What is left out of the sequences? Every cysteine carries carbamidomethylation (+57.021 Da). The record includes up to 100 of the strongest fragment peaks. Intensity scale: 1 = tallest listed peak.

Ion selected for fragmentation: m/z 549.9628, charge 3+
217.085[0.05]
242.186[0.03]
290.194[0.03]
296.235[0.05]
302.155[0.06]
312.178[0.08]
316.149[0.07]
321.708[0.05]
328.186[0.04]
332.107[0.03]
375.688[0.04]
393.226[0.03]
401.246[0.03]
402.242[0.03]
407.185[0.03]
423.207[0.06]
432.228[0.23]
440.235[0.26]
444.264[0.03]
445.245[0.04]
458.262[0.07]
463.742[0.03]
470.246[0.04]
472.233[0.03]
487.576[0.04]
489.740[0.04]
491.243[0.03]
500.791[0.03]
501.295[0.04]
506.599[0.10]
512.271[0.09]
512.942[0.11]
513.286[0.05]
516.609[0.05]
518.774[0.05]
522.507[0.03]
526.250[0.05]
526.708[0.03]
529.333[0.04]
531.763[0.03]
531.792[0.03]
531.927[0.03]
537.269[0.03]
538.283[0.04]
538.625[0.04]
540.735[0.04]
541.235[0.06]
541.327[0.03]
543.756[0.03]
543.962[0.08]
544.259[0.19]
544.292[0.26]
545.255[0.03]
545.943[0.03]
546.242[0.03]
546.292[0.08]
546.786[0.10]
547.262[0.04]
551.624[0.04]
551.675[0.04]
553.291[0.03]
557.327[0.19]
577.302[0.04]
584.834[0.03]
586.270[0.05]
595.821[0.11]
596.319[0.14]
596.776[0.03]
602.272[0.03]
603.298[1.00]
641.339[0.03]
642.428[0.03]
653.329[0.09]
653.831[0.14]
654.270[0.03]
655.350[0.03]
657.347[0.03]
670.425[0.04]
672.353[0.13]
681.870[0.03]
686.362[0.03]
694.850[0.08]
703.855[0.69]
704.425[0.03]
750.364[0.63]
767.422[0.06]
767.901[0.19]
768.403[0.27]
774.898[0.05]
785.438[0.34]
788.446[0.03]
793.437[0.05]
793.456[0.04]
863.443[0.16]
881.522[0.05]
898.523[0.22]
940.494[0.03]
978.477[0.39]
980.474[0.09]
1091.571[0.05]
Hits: {"LKTDVIDLFYQHR": "very strong"}
Formula: C76H118N20O21
Calculated monoisotopic mass: 1646.8780 Da
Mass error: -7.0 ppm
Explained intensity: 68%
Backbone bonds with an ion: 11 of 12
Precursor neutral mass: 1646.867 Da
Order not shown by the fragments: H12-R13
Ion assignments: 603.30 -> y4, 703.86 -> y11 2+, 750.36 -> y5, 978.48 -> y7, 785.44 -> b7, 768.40 -> b7-NH3, 544.29 -> p-NH3 3+, 440.24 -> y3, 432.23 -> y6 2+, 898.52 -> b8, 767.90 -> y12 2+, 557.33 -> b5, 863.44 -> y6, 596.32 -> b10-NH3 2+, 595.82 -> y9 2+, 512.27 -> y12 3+, 653.33 -> y10 2+, 312.18 -> y2, 543.96 -> p-H2O 3+, 694.85 -> y11-H2O 2+, 546.29 -> y8 2+, 316.15 -> TDV internal, 458.26 -> b4, 767.42 -> b7-H2O, 302.16 -> y4 2+, 423.21 -> y3-NH3, 586.27 -> y4-NH3, 1091.57 -> y8, 670.43 -> b6, 489.74 -> y7 2+, 328.19 -> DVI internal, 529.33 -> a5, 375.69 -> y5 2+, 537.27 -> y8-H2O 2+, 242.19 -> b2, 393.23 -> b7 2+

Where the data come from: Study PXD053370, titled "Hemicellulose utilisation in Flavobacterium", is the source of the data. Species sampled: Flavobacterium sp. F52. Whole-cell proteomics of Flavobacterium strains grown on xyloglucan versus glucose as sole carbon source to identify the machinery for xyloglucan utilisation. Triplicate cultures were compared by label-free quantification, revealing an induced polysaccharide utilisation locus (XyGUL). Recorded for this sample: strain: DSM2064 (UW101); material: whole cells; medium: minimal A medium with xyloglucan. Proteolytic enzyme: trypsin. Instrument | Orbitrap Fusion.